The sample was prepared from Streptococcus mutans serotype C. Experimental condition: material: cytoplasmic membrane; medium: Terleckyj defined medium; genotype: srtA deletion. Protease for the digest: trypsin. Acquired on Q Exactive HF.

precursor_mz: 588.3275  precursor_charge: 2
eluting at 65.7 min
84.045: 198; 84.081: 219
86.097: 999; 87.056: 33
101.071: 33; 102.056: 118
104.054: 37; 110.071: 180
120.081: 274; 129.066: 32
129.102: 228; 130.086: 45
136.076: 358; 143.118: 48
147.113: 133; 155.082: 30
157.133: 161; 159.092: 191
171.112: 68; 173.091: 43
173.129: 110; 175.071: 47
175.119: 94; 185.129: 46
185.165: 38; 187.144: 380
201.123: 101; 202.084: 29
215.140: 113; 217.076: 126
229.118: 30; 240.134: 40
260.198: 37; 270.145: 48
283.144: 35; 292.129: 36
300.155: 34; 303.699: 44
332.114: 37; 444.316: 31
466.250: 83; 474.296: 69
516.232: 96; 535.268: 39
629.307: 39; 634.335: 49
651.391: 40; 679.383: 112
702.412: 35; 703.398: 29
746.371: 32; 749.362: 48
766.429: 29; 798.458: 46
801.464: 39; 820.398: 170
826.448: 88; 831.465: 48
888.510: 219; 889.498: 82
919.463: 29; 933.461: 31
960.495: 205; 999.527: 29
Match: SSISEDIAIIK (prob. 99%)
Formula: C51H90N12O19; Calculated mass: 1174.6445 Da; Precursor mass error: -3.5 ppm; Backbone bonds with an ion: 6 of 10; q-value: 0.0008; Species: Streptococcus mutans; Measured neutral mass: 1174.640 Da
Annotated peaks: 84.045 Imm-E-H2O; 84.081 Imm-K-NH3; 86.097 Imm-L/I; 102.056 Imm-E; 129.102 y_1-H2O+; 130.086 y_1-NH3+; 147.113 y_1+; 175.071 b_2+; 260.198 y_2+; 270.145 b_3-H2O+; 300.155 internal DIA; 444.316 y_4+; 801.464 y_7+; 888.510 y_8+